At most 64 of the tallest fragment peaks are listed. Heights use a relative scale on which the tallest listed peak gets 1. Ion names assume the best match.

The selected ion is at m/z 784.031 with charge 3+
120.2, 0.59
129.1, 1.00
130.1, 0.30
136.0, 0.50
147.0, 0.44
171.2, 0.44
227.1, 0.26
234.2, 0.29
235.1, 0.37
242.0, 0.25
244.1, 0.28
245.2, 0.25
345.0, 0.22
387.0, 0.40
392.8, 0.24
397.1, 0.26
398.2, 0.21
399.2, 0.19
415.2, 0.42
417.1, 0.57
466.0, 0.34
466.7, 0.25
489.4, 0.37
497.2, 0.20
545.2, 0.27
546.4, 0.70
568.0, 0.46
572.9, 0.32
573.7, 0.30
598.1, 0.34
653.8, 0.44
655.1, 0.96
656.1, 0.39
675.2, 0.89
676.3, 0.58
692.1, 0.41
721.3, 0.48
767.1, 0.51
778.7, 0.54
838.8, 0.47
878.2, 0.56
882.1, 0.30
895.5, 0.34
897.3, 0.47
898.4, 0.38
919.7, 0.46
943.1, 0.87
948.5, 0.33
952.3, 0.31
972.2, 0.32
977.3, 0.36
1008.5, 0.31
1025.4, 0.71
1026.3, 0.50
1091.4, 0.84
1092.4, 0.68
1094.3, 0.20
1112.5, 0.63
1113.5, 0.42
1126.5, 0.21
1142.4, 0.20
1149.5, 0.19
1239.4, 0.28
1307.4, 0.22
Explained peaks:
* 136.0 = imm Y
* 147.0 = y1+
* 234.2 = y2+
* 397.1 = y3+
* 415.2 = b7++
* 546.4 = b9++
* 568.0 = y5+
* 655.1 = y6+
* 656.1 = y6+ isotope
* 675.2 = b5+
* 838.8 = y16++
* 895.5 = y17++
* 897.3 = y8+
* 977.3 = b18++
* 1025.4 = y10+
* 1026.3 = y10+ isotope
* 1091.4 = b9+
* 1092.4 = b9+ isotope
* 1112.5 = y11+
* 1113.5 = y11+ isotope
* 1307.4 = b11-H2O+
ID: FQRENPGFDFSGAEISGNYSK
Confidence in the match: firm
Modifications: none
Share of listed intensity explained: 41%
Protein: NudC domain-containing protein 2 (nudcd2.L, Q5M992)
Position in protein: 127-147
Precursor neutral mass: 2349.071 Da
Order taken from the database: F1-E4, P6-G7, F8-D9, G12-A13, E14-I15, G17-N18

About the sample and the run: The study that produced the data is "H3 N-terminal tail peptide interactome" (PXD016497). Source organism: Xenopus laevis. Sample details: material: egg extract; extract: biotinylated H3.3 N-terminal tail peptide pull-down, streptavidin beads. Protease: trypsin. Precursors were fragmented using HCD; instrument: Orbitrap Fusion. Low-resolution MS/MS; allow 0.5 m/z on fragment masses.